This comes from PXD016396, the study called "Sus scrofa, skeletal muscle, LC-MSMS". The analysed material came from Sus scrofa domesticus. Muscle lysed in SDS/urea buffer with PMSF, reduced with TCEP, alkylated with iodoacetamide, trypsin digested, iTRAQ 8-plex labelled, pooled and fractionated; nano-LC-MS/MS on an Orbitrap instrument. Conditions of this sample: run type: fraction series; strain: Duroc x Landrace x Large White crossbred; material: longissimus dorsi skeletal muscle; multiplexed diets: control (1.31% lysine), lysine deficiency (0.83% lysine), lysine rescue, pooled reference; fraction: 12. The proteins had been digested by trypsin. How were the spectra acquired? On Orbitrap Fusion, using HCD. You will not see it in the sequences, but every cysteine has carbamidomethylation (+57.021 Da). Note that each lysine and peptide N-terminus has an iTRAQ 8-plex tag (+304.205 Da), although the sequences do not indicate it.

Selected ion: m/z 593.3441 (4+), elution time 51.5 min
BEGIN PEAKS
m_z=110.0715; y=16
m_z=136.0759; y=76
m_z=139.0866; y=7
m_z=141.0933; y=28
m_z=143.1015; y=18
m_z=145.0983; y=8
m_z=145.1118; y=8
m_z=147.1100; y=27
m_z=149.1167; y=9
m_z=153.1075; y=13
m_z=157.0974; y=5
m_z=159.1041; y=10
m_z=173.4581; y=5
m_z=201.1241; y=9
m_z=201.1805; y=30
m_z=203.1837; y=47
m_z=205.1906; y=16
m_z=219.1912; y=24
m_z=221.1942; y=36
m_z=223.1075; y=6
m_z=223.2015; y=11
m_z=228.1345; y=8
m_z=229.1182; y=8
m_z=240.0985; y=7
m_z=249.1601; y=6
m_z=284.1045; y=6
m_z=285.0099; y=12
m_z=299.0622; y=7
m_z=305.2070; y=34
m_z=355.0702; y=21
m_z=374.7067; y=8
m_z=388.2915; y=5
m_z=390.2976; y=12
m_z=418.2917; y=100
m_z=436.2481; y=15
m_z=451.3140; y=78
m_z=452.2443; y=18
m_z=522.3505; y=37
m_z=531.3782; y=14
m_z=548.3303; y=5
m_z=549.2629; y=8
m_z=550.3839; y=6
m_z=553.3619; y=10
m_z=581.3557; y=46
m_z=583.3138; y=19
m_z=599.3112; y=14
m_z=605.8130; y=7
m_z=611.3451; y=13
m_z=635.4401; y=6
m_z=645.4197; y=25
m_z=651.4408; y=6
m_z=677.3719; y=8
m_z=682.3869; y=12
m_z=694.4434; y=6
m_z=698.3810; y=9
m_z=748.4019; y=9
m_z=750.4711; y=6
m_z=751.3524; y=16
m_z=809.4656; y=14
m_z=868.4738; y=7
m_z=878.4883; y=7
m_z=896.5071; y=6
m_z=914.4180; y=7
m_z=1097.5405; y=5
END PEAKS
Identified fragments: 418.2917 is b1, 451.3140 is y1, 136.0759 is immonium Y, 581.3557 is b2, 522.3505 is y2, 809.4656 is b4, 390.2976 is a1, 553.3619 is a2, 677.3719 is internal-EKD, 868.4738 is b9++, 878.4883 is b5-H2O, 694.4434 is b3, 896.5071 is b5, 635.4401 is y3, 750.4711 is y4
Proposed sequence: LYIDSYEKDLAK
Certainty: 99%
Runners-up: n/a
Formula: C88[13C]21H176N23[15N]3O31; Error: -5.8 ppm; Explained intensity: 39%; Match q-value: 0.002; Neutral mass: 2369.347 Da